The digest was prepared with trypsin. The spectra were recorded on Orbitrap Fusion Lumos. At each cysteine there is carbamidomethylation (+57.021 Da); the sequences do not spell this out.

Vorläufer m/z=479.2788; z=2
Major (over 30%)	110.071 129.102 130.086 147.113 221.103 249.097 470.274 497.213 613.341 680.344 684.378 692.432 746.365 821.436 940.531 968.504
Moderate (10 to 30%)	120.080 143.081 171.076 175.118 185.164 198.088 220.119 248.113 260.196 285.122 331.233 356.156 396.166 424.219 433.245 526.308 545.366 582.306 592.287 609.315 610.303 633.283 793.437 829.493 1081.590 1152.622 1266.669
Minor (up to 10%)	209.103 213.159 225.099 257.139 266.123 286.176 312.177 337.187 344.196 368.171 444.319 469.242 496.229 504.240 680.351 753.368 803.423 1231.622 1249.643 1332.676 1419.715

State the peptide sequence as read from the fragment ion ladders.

For the precursor at m/z 479.2788 in charge state 2+, the neutral mass is 956.543 Da.

The y-ion series, read from the C-terminus, with a start of 19.018 (water plus a proton):
y1 147.113: +128.095 = K
y2 260.196: +113.083 = L/I
y3 331.233: +71.037 = A
y4 444.319: +113.086 = L/I
y5 545.366: +101.047 = T
y6 692.432: +147.066 = F
y7 829.493: +137.061 = H
From the last y ion to the whole peptide (MH+): 128.06 = Q

The match is the peptide QHFTIALK. Its calculated mass is 956.544 Da. These steps cannot tell L from I.

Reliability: confident, 99%
Peak labels: 110.071 = imm. H, 120.080 = imm. F, 129.102 = y1-H2O, 130.086 = y1-NH3, 147.113 = y1, 248.113 = b2-H2O, 249.097 = b2-NH3, 260.196 = y2, 266.123 = b2, 286.176 = int(TIA), 331.233 = y3, 396.166 = b3-NH3, 433.245 = int(FTIA), 444.319 = y4, 470.274 = parent-H2O(2+), 496.229 = b4-H2O, 497.213 = b4-NH3, 545.366 = y5, 609.315 = b5-H2O, 610.303 = b5-NH3, 680.351 = b6-H2O, 692.432 = y6, 793.437 = b7-H2O, 829.493 = y7